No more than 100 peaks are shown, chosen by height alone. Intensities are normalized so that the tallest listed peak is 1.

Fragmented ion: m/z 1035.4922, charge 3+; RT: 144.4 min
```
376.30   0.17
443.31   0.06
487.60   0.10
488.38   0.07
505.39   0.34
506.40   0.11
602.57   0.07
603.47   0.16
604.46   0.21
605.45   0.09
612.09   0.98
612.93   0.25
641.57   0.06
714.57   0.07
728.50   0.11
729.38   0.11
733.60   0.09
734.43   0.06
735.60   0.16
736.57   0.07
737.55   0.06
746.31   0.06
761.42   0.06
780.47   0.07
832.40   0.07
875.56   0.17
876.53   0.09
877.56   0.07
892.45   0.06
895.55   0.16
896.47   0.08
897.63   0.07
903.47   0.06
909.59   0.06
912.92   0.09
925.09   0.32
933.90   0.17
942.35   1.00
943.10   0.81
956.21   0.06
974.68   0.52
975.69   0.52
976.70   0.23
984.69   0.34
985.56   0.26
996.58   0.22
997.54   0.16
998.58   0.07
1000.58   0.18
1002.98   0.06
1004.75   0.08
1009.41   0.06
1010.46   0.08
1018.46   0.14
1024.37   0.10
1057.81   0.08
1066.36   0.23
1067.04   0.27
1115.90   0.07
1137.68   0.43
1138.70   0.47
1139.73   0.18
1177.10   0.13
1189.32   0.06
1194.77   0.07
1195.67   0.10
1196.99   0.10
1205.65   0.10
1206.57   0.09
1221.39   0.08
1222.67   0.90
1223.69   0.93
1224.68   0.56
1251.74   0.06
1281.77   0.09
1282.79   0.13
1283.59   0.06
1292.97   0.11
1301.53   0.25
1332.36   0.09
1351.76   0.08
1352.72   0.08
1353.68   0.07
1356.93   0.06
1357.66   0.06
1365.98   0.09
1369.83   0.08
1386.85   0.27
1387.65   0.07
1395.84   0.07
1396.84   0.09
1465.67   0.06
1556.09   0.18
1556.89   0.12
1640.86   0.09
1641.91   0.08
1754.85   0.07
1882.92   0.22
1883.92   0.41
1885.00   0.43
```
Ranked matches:
  (tmt)-VNPTSFVYGSNDENEPETC(cam)MVEK(tmt), probability 99%
Calculated monoisotopic mass: 3103.4520 Da | Matched intensity: 47% | Backbone bonds with an ion: 17 of 22 | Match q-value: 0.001 | Taxon: Homo sapiens | Specificity: one end was not made by the enzyme
Assigned peaks: 376.30 y1+; 505.39 y2+; 604.46 y3+; 735.60 y4+; 895.55 y5+; 996.58 y6+; 1222.67 y8+; 612.09 y8++; 1351.76 y9+; 1465.67 y10+; 733.60 y10++; 956.21 y14++; 984.69 y15++; 1066.36 y16++; 1189.32 y18++; 443.31 b2+; 728.50 b5+; 875.56 b6+; 974.68 b7+; 1137.68 b8+; 1194.77 b9+; 1281.77 b10+; 1395.84 b11+; 1882.92 b15+; 942.35 b15++; 1205.65 y8-NH3+; 903.47 y13-H2O++; 1223.69 y19-H2O++; 506.40 y2+ isotope; 605.45 y3+ isotope; 736.57 y4+ isotope; 876.53 b6+ isotope; 896.47 y5+ isotope; 997.54 y6+ isotope; 1206.57 y8-NH3+ isotope; 1352.72 y9+ isotope

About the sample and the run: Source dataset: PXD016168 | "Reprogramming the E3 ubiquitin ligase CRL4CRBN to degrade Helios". Sample species: Homo sapiens. Proteins were digested with trypsin. Fragmentation was carried out by CID, with Orbitrap Fusion Lumos as the instrument. Fragment m/z values are accurate only to about 0.5.